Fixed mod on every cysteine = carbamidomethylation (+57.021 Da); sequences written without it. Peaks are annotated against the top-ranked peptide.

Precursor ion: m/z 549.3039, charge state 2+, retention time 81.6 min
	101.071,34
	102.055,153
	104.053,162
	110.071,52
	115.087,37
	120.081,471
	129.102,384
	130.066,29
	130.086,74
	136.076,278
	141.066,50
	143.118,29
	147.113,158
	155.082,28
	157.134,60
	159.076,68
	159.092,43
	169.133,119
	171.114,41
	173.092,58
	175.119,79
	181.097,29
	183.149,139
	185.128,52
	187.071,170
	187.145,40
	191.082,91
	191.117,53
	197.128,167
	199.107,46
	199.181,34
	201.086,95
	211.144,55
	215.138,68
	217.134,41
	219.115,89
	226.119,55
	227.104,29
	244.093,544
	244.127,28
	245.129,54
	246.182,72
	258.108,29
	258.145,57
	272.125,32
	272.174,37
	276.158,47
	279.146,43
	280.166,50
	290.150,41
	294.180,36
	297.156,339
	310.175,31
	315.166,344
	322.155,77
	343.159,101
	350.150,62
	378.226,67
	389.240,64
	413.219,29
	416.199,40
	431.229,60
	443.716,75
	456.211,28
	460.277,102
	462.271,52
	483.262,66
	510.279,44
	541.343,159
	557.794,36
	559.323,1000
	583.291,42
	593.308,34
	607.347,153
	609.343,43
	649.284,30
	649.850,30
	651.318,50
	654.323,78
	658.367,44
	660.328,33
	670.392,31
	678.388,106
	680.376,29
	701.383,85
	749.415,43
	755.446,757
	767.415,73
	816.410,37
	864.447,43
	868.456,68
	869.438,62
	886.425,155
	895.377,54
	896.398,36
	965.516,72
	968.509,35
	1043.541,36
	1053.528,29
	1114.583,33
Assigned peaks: 147.113 -> y1+ +K | 294.180 -> y2+ +F | 462.271 -> y4+ +PA | 559.323 -> y5+ +P | 280.166 -> y5++ | 755.446 -> y7+ +PV | 378.226 -> y7++ | 187.071 -> b2+ +AD | 244.093 -> b3+ +G | 343.159 -> b4+ +V | 129.102 -> y1-H2O+ | 130.086 -> y1-NH3+ | 159.076 -> a2+ | 315.166 -> a4+ | 272.125 -> int(DGV) | 413.219 -> int(PPAF) | 609.343 -> int(PVPPAF) | 120.081 -> F immonium
Candidate: ADGVPVPPAFK
ID confidence: confident, 99%
Modifications: none
Monoisotopic mass: 1096.5917 Da
Cleavages seen: 7 of 10
Protein match: P-type Zn(2+) transporter (RL4262, Q1MBD2)
Position in protein: 504-514
Species: Rhizobium johnstonii
Observed mass: 1096.593 Da
Probable second peptide in the scan: M(ox)VKEFEDAAFALEK, 3+, precursor 548.60. Ions: 276.158 -> y2+ | 389.240 -> y3+ | 460.277 -> y4+ | 607.347 -> y5+ | 651.318 -> b5+ | 749.415 -> y7+ | 864.447 -> y8+

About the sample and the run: Digestion: trypsin. Spectra from Orbitrap Exploris 480, fragmentation method HCD.